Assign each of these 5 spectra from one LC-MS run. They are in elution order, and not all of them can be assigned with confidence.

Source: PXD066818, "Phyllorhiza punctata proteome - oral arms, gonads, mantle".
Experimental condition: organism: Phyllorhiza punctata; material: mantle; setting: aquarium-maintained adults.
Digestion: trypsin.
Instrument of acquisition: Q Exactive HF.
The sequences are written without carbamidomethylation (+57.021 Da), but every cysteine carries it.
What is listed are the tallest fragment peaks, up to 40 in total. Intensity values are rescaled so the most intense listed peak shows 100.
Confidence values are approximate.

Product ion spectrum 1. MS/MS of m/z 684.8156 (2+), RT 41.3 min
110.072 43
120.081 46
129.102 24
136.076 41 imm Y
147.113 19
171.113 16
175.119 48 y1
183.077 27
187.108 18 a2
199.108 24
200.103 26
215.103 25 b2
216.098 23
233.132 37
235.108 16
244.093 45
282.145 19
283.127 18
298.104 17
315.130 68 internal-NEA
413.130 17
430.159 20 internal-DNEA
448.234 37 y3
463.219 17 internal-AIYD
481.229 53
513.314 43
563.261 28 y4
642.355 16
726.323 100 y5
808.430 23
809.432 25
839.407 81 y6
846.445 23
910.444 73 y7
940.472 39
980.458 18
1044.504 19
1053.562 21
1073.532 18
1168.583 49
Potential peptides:
  VDNEAIYDICR with an M+1 precursor (80%)
  VDNEALYDICR with an M+1 precursor (15%)
The I/L forms fit the peaks equally well.
Observed mass: 1367.617 Da (M+1 peak)

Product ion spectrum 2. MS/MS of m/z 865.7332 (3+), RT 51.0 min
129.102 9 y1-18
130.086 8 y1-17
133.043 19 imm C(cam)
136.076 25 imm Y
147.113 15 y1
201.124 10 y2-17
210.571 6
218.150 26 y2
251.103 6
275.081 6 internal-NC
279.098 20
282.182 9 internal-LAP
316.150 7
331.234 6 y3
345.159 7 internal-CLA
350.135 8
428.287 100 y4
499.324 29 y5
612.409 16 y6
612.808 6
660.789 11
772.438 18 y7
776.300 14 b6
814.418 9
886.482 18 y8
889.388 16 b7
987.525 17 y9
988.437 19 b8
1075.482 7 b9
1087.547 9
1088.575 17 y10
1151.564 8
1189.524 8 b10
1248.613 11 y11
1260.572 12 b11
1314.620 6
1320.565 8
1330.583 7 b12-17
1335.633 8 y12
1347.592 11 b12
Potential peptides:
  YEKSMDIVSNASCTTNCLAPLAK plus a sodium ion in place of a proton (+21.982 Da), site not determined (90%)
Observed mass: 2594.178 Da

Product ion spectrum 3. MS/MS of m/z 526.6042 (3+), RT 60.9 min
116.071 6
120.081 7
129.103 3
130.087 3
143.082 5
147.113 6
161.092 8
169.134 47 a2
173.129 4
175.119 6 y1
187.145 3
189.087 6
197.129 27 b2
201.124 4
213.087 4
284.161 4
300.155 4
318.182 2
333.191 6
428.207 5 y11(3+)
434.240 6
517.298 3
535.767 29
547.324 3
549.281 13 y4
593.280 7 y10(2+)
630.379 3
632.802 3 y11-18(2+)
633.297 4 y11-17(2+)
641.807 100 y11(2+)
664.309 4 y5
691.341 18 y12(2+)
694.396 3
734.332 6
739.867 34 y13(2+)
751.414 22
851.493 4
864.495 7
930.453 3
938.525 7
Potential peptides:
  VPVPDVSVVDLTCR with a sodium ion in place of a proton (+21.982 Da); the site is not settled (90%)
Observed mass: 1576.791 Da

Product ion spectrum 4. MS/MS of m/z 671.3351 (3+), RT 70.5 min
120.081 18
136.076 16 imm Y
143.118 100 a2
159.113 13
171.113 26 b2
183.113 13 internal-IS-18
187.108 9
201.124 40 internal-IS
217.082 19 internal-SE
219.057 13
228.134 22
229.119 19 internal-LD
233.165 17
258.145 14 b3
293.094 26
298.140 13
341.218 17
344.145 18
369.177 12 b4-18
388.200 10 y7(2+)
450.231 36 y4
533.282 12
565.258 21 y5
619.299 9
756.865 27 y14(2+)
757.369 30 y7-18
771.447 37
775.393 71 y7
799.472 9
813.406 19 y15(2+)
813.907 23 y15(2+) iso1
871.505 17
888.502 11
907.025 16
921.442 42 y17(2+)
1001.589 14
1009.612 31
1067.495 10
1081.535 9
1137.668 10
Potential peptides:
  GISELGIYPAVDPLDSTSR and a sodium ion in place of a proton (+21.982 Da), position not fixed by the fragments (40%)
  another sequence or form (60%)
Observed mass: 2010.983 Da

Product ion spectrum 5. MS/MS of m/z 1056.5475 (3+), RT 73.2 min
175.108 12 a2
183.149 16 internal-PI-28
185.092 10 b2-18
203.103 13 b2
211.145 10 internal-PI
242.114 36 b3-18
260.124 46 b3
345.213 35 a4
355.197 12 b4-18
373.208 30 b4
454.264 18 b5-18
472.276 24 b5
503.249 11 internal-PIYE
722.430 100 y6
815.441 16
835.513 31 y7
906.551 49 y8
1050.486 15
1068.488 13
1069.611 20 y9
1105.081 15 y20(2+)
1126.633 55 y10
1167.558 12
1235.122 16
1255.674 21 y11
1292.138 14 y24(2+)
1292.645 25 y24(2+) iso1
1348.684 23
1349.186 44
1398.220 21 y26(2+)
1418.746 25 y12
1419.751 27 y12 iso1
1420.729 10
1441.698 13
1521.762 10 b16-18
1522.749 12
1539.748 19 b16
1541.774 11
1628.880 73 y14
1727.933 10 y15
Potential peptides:
  TTGIVLDSGDGVSHTVPIYEGYALP(+15.99)HAILR (30%)
  TTGIVLDSGDGVSHTVPIYEGYALP(+15.99)HAIIR (30%)
  TTGIVLDSGDGVSHTVPIYEGYALPH(+15.99)AILR (5%)
  another sequence or form (35%)
Observed mass: 3166.621 Da